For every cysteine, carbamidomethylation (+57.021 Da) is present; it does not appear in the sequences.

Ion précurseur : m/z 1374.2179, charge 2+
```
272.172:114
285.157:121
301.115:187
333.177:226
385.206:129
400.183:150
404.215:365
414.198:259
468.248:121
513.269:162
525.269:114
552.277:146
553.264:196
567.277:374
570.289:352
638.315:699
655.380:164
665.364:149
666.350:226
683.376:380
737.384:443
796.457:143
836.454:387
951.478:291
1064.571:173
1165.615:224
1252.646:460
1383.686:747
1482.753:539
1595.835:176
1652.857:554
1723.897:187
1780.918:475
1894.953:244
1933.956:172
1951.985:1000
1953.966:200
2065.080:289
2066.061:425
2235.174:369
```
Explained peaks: y3 +GEK at 333.18, y4 +A at 404.22, y5 +Y at 567.28, y6 +A at 638.32, y7 +V at 737.38, y8 +V at 836.45, y9 +D at 951.48, y10 +L at 1064.57, y11 +T at 1165.62, y12 +S at 1252.65, y13 +M at 1383.69, y14 +V at 1482.75, y15 +L at 1595.84, y16 +G at 1652.86, y17 +A at 1723.90, y18 +G at 1780.92, y19 +N at 1894.95, y20 +G at 1951.99, y21 +I at 2065.08, y23 +GI at 2235.17, b4 at 414.20, b5 +V at 513.27, b6 +G at 570.29, b7 +I at 683.38, b8 +I at 796.46, y20-H2O at 1933.96, b6-H2O at 552.28, b6-NH3 at 553.26, b7-H2O at 665.36, b7-NH3 at 666.35, a7 at 655.38, GQV internal at 285.16, DGQ internal at 301.12, DVVA internal at 385.21, DGQV internal at 400.18
Peptide call: LDGQVGIIGNGAGLVMSTLDVVAYAGEK
Assignment confidence: 99%
PTMs: none
Chemical formula: C120H199N31O40S
Precursor mass error: +0.0 ppm
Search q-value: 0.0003
Observed mass: 2746.421 Da
Stretches of unproven order: L1-Q4, G26-K28

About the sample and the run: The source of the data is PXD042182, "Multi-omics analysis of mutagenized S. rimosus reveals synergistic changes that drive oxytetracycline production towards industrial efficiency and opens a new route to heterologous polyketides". The sample was prepared from Streptomyces rimosus subsp. rimosus. Sample details: material: cells. Cleaved with trypsin. Spectrometer: Q Exactive HF. Charge deconvolution was applied to those fragments whose charge was readable.